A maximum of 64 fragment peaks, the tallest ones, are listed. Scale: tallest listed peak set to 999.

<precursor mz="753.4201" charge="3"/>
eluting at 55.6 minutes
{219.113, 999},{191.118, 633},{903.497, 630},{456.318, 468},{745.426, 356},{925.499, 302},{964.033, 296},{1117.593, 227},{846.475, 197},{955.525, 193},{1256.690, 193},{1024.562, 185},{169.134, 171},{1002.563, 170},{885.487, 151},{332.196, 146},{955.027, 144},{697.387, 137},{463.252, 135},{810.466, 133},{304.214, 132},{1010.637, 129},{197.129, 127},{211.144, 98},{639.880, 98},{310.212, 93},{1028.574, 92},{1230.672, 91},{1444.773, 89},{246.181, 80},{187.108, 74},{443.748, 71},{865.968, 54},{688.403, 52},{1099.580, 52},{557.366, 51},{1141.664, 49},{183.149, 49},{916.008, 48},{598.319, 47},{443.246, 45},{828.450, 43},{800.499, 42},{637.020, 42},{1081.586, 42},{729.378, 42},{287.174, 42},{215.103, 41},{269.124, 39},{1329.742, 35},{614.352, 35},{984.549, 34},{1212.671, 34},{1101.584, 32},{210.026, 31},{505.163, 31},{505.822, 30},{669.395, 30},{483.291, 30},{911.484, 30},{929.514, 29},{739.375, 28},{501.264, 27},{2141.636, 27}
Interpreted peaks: internal PV-CO = 169.134; internal LP-CO = 183.149; internal DV-CO = 187.108; a2 = 191.118; internal PV = 197.129; internal LP = 211.144; internal DV = 215.103; b2 = 219.113; y2 = 246.181; internal TGK = 287.174; internal LPV = 310.212; b3 = 332.196; y9-H2O^2 = 443.246; y4 = 456.318; internal PVTGK = 483.291; y5 = 557.366; internal PVTGKD = 598.319; y6 = 688.403; y7 = 745.426; y8 = 846.475; y17^2 = 865.968; y9-H2O = 885.487; y9 = 903.497; b9 = 929.514; y19-H2O^2 = 955.027; y19-NH3^2 = 955.525; y19^2 = 964.033; y10-H2O = 984.549; y10 = 1002.563; b10 = 1028.574; y11-H2O = 1099.580; y11 = 1117.593; b11 = 1141.664; y12-H2O = 1212.671; y12 = 1230.672; b12 = 1256.690; y13 = 1329.742; y14 = 1444.773
Proposed peptides: {"AFLPVTGKDVIDVGTGMTPLVK": "very strong, 99%"}
From protein: Threonine synthase (thrC, P73711)
Residues: 72-93
Observed mass: 2257.238 Da

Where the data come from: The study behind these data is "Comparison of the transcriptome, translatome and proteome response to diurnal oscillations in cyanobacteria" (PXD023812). The sample under study is from Synechocystis sp. PCC 6803 substr. GT-I. Conditions of this sample: strain: PCC 6803 substrain GT-I; material: cells; medium: BG-11; setting: turbidostat photobioreactor, artificial day-night light regime, 7% CO2. Proteins were cut into peptides with trypsin. For these measurements the instrument was Q Exactive HF and fragmentation was done by HCD.